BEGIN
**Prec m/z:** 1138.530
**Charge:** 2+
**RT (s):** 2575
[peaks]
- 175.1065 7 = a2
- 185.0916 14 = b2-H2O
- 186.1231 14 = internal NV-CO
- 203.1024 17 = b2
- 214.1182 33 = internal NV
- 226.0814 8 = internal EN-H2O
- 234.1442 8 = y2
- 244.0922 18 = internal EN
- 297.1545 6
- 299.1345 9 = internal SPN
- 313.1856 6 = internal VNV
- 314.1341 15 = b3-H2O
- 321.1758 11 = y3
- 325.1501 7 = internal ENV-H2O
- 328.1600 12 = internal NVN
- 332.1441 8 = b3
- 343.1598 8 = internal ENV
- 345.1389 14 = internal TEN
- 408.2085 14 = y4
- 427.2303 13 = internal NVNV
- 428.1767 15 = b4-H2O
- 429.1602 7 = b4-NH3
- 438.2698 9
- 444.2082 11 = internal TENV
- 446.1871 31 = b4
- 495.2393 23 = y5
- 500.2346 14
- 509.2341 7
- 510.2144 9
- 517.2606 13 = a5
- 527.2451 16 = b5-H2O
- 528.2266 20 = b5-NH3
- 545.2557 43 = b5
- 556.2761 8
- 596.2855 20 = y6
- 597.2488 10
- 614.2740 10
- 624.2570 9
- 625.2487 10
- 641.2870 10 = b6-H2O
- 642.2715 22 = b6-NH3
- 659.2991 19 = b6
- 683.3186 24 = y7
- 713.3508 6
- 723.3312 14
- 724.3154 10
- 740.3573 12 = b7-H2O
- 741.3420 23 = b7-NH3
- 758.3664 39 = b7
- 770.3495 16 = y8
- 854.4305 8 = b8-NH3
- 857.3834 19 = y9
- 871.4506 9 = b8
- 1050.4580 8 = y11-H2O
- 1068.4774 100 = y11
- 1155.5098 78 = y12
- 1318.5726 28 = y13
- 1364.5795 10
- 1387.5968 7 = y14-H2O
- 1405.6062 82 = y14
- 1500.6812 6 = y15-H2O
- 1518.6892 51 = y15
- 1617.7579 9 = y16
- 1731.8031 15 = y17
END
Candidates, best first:
- TTENVNVISYSPNSSSTSSSSK - 0.99
Mods: none | Theoretical neutral mass: 2275.0452 Da | Backbone bonds with an ion: 18 of 21 | Protein's organism: Drosophila melanogaster | Order not fixed by the main ion series: P12-N13, S21-K22

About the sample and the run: This one is from Drosophila melanogaster. The enzyme used for digestion was trypsin. Recorded with HCD fragmentation (instrument: Q Exactive).